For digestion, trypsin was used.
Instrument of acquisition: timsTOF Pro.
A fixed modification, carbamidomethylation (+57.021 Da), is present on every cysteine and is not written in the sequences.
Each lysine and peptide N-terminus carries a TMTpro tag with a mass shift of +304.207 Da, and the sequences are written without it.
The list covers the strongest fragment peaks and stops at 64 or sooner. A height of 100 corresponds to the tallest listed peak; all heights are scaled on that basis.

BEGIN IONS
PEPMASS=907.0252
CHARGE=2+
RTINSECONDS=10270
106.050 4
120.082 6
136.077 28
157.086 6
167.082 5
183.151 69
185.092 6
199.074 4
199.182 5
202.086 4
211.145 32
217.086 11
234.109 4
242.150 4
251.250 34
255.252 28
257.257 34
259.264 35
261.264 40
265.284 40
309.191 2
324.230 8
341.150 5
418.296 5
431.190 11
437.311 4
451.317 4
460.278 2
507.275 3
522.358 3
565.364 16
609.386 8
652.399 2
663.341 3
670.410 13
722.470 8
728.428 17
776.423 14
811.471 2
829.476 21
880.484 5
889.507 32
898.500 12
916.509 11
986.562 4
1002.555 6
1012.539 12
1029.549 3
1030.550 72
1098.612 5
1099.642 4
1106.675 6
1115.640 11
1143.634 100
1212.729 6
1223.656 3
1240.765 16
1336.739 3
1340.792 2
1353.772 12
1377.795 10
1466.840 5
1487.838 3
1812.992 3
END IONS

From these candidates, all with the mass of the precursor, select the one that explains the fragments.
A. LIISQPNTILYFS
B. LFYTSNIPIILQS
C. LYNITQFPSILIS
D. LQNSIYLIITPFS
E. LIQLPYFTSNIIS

The answer is LFYTSNIPIILQS, option B. In terms of matched b and y ions, the counts are 2 for A, 13 for B, 2 for C, 2 for D and 2 for E.

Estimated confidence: 0.99
Annotation:
106.05  y_1+ +S
234.11  y_2+ +Q
460.28  y_4+ +IL
670.41  y_6+ +PI
418.30  b_1+ +L
565.36  b_2+ +F
728.43  b_3+ +Y
829.48  b_4+ +T
916.51  b_5+ +S
1030.55  b_6+ +N
1143.63  b_7+ +I
1353.77  b_9+ +PI
1466.84  b_10+ +I
217.09  y_2-NH3+
652.40  y_6-H2O+
811.47  b_4-H2O+
1012.54  b_6-H2O+
1223.66  b_8-NH3+
1336.74  b_9-NH3+
1002.56  a_6+
1115.64  a_7+
898.50  precursor-NH3++
211.15  int(IP)
242.15  int(LQ)
324.23  int(IPI)
437.31  int(IPII)
120.08  F immonium
136.08  Y immonium